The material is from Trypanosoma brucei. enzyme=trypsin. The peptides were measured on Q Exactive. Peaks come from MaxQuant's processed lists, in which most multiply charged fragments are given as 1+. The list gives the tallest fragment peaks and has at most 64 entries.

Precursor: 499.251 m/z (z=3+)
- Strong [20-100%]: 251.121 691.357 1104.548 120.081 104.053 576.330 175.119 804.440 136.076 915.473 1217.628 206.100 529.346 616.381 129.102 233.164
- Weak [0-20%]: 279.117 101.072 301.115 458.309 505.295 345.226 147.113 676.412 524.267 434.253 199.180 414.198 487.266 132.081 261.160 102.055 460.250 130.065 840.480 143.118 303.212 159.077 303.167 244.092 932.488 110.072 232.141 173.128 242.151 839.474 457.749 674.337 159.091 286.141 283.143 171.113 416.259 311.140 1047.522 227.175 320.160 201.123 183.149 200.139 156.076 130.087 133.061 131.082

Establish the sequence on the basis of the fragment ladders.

Since the precursor at m/z 499.251 has charge 3+, its neutral mass is 1494.731 Da.

Reading the y ions from the C-terminus, with water plus a proton (19.018) as the start:
y1 175.119: +156.101 = R
y2 303.212: +128.093 = K
y3 434.253: +131.041 = M
y4 505.295: +71.042 = A
y5 576.330: +71.035 = A
y6 691.357: +115.027 = D
y7 804.440: +113.083 = L/I
y9 1047.522: +243.082 = perhaps D + Q, or E + N, or G + W (order unknown)
y10 1104.548: +57.026 = G
y11 1217.628: +113.080 = L/I
Taking the last y ion from MH+ leaves 278.11 = perhaps F + M (order unknown)

Putting the steps together: [278.11]LG[243.082]LDAAMKR. This is not a full sequence. Read L as L or I.

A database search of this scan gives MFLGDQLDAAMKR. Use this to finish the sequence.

278.11 = MF (calculated 278.109)
243.082 = DQ (calculated 243.086)
Calculated mass 1494.732 Da; observed 1494.731 Da.

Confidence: very strong, 99%
Peak assignments:
  251.121 a2
  691.357 y6
  1104.548 y10
  120.081 imm. F
  104.053 imm. M
  576.330 y5
  175.119 y1
  804.440 y7
  915.473 y8-NH3
  1217.628 y11
  233.164 int(FL-CO)
  279.117 b2
  101.072 imm. Q
  301.115 int(GDQ)
  505.295 y4
  524.267 y9²⁺
  434.253 y3
  414.198 int(LGDQ)
  261.160 int(FL)
  143.118 int(LG-CO)
  303.212 y2
  244.092 int(DQ)
  242.151 int(QL)
  457.749 y8-H2O²⁺
  286.141 int(LGD)
  171.113 int(LG)
  1047.522 y9